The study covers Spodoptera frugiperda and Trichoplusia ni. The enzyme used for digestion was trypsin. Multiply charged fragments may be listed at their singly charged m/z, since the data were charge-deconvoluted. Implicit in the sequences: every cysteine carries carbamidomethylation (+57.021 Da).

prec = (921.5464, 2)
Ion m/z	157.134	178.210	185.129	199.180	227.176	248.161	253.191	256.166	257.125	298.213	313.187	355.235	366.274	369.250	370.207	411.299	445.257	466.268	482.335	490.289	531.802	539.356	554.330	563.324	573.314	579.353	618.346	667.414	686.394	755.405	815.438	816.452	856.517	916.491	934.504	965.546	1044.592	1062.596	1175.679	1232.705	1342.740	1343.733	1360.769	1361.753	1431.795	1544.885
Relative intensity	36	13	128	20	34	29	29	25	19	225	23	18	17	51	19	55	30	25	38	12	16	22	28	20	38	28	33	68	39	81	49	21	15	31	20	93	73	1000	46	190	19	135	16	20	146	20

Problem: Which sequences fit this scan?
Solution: ALLLAQGLPPLHQLETK
Certainty: secure, 99%

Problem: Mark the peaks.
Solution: 157.134 (a2) | 185.129 (b2) | 199.180 (internal-LL-CO) | 227.176 (internal-LL) | 248.161 (y2) | 257.125 (internal-AQG) | 298.213 (b3) | 313.187 (internal-LAQ) | 370.207 (internal-LAQG) | 411.299 (b4) | 445.257 (internal-PPLH) | 482.335 (b5) | 490.289 (y4) | 531.802 (y9++) | 573.314 (internal-PPLHQ) | 618.346 (y5) | 667.414 (b7) | 755.405 (y6) | 965.546 (y8) | 1044.592 (y9-H2O) | 1062.596 (y9) | 1175.679 (y10) | 1232.705 (y11) | 1342.740 (y12-H2O) | 1343.733 (y12-NH3) | 1360.769 (y12) | 1431.795 (y13) | 1544.885 (y14)

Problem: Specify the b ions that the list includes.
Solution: b2, b3, b4, b5 and b7.

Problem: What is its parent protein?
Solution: Signal recognition particle subunit SRP72 (LOC113495185, A0A7E5VMR2, Trichoplusia ni), residues 96 to 112.

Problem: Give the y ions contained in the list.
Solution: y2, y4, y5, y6, y8, y9, y10, y11, y12, y13 and y14.